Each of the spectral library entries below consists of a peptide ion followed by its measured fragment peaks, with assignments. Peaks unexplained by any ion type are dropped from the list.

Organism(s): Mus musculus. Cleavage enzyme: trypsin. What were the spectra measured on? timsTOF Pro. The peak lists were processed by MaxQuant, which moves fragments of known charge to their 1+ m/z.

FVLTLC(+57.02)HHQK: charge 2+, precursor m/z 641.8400
247.147	37 b2,
266.126	17 internal HQ,
412.227	21 y3,
568.299	7 y9²⁺,
709.322	64 y5,
822.404	25 y6,
923.460	11 y7,
1018.522	32 y8-H2O,
1036.535	100 y8
Match confidence: almost certain